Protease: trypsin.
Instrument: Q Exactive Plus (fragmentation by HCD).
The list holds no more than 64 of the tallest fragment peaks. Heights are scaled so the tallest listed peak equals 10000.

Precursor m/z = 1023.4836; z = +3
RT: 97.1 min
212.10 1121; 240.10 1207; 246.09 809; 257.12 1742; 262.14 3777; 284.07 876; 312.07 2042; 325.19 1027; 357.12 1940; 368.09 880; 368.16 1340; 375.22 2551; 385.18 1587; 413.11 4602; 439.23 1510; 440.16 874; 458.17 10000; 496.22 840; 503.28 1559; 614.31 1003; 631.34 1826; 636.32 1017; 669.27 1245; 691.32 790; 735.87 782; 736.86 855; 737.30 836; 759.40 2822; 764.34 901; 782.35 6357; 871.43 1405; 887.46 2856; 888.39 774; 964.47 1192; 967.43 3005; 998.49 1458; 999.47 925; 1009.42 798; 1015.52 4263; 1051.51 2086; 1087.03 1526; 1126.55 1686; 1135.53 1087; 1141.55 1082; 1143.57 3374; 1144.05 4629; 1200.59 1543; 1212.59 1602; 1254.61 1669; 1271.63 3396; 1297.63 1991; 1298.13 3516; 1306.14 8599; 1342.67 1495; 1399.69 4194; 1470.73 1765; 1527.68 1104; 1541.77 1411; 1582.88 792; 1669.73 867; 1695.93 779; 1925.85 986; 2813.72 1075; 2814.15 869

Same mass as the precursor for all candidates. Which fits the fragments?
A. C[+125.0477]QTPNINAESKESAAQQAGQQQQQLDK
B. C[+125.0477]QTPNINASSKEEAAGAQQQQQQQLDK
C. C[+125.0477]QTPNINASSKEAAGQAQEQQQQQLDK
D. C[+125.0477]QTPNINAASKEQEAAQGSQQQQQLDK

Answer: B (C[+125.0477]QTPNINASSKEEAAGAQQQQQQQLDK). b and y ions with a match: 28 for A, 30 for B, 18 for C and 17 for D.

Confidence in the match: secure
Interpreted peaks: b3 at 458.17 | y24++ at 1306.14 | b6 at 782.35 | y21++ at 1144.05 | y8 at 1015.52 | y12 at 1399.69 | y2 at 262.14 | y24-NH3++ 13C at 1298.13 | y10 at 1271.63 | y9 at 1143.57 | b8 at 967.43 | y7 at 887.46 | y6 at 759.40 | y3 at 375.22 | y19++ at 1051.51 | y24-NH3++ at 1297.63 | b2 at 357.12 | y5 at 631.34 | y13 at 1470.73 | internal QQ at 257.12 | y9-NH3 at 1126.55 | y10-NH3 at 1254.61 | internal QQQ at 385.18 | y4 at 503.28 | y22++ at 1200.59 | y20++ at 1087.03 | internal PNIN at 439.23 | y11 at 1342.67 | y8-NH3 at 998.49 | y14 at 1541.77 | b5 at 669.27 | y17++ at 964.47 | internal PN at 212.10 | b13 at 1527.68 | y21-NH3++ at 1135.53 | internal PNI at 325.19 | y10++ at 636.32 | y5-NH3 at 614.31 | b18 at 1925.85 | y18-NH3++ at 999.47 | b13++ at 764.34 | b3-H2O at 440.16 | b15 at 1669.73 | y13++ at 735.87